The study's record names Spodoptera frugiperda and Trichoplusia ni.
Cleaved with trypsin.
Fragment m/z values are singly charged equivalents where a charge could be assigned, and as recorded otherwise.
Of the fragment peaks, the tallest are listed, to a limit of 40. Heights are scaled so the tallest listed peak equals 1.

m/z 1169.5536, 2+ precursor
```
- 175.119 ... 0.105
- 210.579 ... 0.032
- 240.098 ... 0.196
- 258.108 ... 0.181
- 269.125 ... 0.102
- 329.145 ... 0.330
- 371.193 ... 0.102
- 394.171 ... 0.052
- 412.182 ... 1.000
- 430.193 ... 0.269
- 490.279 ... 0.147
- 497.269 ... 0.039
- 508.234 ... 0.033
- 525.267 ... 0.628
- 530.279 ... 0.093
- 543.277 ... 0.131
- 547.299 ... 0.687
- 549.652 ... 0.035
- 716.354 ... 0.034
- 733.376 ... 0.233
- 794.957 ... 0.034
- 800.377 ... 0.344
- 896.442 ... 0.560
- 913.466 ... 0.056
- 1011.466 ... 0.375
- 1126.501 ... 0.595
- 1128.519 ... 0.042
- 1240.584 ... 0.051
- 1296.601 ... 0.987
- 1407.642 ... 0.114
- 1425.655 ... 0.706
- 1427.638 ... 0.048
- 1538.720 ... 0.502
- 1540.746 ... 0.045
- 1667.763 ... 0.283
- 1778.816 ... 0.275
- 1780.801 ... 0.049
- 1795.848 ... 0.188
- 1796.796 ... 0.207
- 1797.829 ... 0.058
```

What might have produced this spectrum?
#1 (+42.01)-TNATIQEIEGIDDYWGPAFR (99%)

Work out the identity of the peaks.
175.119 y(1) | 240.098 b(2)-H2O | 258.108 b(2) | 329.145 b(3) | 371.193 internal IQE | 412.182 b(4)-H2O | 430.193 b(4) | 490.279 y(4) | 525.267 b(5)-H2O | 530.279 y(5)-NH3 | 543.277 b(5) | 547.299 y(5) | 716.354 y(6)-NH3 | 733.376 y(6) | 800.377 b(7) | 896.442 y(7) | 913.466 b(8) | 1011.466 y(8) | 1126.501 y(9) | 1296.601 y(11) | 1407.642 y(12)-H2O | 1425.655 y(12) | 1538.720 y(13) | 1667.763 y(14) | 1778.816 y(15)-NH3 | 1795.848 y(15)

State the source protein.
Exocyst complex component (LOC118264043, A0A9R0CX80, Spodoptera frugiperda), residues 2 to 21; it is shared, with other genes numbering 2.

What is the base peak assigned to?
mz=412.182; ion=b(4)-H2O; description=the first 4 residues (TNAT), charge 1+ after loss of water

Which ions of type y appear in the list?
y1, y4, y5, y6, y7, y8, y9, y11, y12, y13, y14 and y15.